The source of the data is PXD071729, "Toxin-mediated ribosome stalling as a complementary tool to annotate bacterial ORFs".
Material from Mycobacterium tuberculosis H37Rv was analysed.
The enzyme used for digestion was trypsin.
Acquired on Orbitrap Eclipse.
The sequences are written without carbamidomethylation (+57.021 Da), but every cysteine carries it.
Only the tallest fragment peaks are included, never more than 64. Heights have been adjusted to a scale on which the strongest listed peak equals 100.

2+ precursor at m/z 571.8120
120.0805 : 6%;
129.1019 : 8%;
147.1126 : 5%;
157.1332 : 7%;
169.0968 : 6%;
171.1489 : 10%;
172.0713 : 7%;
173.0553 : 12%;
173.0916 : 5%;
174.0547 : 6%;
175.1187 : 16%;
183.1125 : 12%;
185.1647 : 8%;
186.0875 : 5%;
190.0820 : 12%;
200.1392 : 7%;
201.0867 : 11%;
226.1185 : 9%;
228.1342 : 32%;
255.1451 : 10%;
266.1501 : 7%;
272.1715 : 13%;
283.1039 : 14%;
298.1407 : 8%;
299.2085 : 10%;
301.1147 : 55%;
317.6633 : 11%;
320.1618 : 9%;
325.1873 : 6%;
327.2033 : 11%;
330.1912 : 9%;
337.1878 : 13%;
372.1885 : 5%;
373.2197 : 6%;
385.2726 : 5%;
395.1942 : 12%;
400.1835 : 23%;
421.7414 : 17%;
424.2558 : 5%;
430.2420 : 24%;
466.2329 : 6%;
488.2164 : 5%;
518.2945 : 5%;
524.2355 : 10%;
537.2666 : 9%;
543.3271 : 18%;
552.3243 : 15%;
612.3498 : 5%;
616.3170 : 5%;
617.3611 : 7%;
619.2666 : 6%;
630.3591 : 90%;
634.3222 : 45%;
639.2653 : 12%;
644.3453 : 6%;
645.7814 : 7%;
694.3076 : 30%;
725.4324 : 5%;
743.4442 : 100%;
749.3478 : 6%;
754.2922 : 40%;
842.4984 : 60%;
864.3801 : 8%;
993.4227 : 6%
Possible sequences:
1. DGQVISLGTPR 0.99
Elemental formula: C48H83N15O17; Calculated mass: 1141.6091 Da; Precursor error: +0.3 ppm; Matched intensity: 52%; Bond coverage: 9 of 10; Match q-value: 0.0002; Protein's organism: Mycobacterium tuberculosis; Neutral mass: 1141.609 Da
What each peak is:
- 743.4442: y7
- 630.3591: y6
- 842.4984: y8
- 301.1147: b3
- 228.1342: internal-QV
- 430.2420: y4
- 400.1835: b4
- 543.3271: y5
- 175.1187: y1
- 283.1039: b3-H2O
- 272.1715: y2
- 173.0553: b2
- 255.1451: y2-NH3
- 200.1392: internal-QV-CO
- 373.2197: y3
- 725.4324: y7-H2O
- 372.1885: a4
- 186.0875: internal-GQ
- 612.3498: y6-H2O